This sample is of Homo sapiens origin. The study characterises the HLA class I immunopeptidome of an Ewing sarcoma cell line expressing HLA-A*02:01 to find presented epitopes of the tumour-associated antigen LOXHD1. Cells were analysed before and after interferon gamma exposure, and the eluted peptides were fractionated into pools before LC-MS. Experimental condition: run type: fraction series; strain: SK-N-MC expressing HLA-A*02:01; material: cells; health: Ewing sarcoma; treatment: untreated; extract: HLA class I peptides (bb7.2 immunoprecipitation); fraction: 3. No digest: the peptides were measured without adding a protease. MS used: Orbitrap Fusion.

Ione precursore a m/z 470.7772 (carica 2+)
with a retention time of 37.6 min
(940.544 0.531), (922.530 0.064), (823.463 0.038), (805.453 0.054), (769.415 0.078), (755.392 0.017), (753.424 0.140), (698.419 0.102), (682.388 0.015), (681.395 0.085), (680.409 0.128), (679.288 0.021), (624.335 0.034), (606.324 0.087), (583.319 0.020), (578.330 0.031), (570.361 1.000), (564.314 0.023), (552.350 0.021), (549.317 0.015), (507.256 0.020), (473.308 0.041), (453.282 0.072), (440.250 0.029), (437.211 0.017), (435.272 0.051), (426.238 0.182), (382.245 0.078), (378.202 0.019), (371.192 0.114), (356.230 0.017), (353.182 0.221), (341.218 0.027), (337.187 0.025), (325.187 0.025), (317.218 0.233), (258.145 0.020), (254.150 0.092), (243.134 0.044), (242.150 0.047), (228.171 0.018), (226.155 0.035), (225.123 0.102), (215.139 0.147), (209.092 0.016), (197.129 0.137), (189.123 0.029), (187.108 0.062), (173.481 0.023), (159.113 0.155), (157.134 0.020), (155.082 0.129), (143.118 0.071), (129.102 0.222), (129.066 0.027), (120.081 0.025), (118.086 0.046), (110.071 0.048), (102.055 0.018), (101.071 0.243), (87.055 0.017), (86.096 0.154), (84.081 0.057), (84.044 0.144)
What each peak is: y1 +V at 118.09 | y2 +A at 189.12 | y3 +K at 317.22 | y5 +GV at 473.31 | y6 +P at 570.36 | y7 +Q at 698.42 | b2 +EL at 243.13 | b3 +Q at 371.19 | b6 +PGV at 624.34 | b8 +KA at 823.46 | y7-NH3 at 681.40 | b2-H2O at 225.12 | b3-H2O at 353.18 | b5-H2O at 507.26 | b6-H2O at 606.32 | b8-H2O at 805.45 | a1 at 102.06 | a2 at 215.14 | precursor at 940.54 | internal PG at 155.08 | internal VK at 228.17 | internal LQ at 242.15 | internal PGV at 254.15 | internal GVKA at 356.23 | internal PGVK at 382.25 | internal PGVKA at 453.28 | immonium E-H2O at 84.04 | immonium K-NH3 at 84.08 | immonium L/I at 86.10 | immonium Q at 101.07
Candidate: ELQPGVKAV (high, 99%)
Molecular formula: C42H73N11O13
Intensity explained: 69%
Backbone bonds with an ion: 6 of 8
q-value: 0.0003
Source protein: E3 SUMO-protein ligase PIAS4 (PIAS4, Q8N2W9)
Position in protein: 181-189
Organism: Homo sapiens
Precursor neutral mass: 939.540 Da
Stretches of unproven order: E1-L2, G5-V6